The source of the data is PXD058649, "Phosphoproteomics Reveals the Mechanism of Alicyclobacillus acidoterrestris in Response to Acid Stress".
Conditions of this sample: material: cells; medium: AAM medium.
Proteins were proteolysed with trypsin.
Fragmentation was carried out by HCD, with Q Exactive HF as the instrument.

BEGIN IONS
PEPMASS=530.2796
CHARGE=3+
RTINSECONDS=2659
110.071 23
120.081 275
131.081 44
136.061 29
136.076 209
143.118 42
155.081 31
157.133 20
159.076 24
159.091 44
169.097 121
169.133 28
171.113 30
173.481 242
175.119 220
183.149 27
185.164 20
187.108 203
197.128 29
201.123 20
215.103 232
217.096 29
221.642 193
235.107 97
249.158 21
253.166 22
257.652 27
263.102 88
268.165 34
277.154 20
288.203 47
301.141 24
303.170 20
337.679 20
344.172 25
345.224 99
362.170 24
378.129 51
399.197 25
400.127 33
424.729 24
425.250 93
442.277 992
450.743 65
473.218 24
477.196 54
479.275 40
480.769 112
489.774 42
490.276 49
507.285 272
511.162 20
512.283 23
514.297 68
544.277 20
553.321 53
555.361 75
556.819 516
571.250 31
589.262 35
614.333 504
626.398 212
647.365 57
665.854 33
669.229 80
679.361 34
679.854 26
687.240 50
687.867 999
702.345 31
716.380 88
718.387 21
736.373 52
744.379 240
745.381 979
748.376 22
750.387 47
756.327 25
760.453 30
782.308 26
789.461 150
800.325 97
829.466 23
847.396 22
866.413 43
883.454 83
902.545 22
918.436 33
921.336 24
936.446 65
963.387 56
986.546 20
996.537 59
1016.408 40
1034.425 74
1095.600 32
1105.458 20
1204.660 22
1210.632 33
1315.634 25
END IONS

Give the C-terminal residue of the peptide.
Arginine (R)

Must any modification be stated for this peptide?
The answer is no.

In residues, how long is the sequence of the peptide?
13 residues in total.

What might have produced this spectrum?
VDFDVIRPNATWR (confidence 99%)

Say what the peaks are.
175.119 is y1 +R, 744.379 is y6, 450.743 is y7²⁺ +R, 507.285 is y8²⁺ +I, 556.819 is y9²⁺ +V, 614.333 is y10²⁺ +D, 687.867 is y11²⁺ +F, 745.381 is y12²⁺ +D, 215.103 is b2 +VD, 362.170 is b3 +F, 477.196 is b4 +D, 344.172 is y2-NH3, 883.454 is y7-NH3, 996.537 is y8-NH3, 1095.600 is y9-NH3, 736.373 is y12-H2O²⁺, 187.108 is a2, 235.107 is int(DF-CO), 263.102 is int(DF), 378.129 is int(DFD), 120.081 is immonium F, 159.091 is immonium W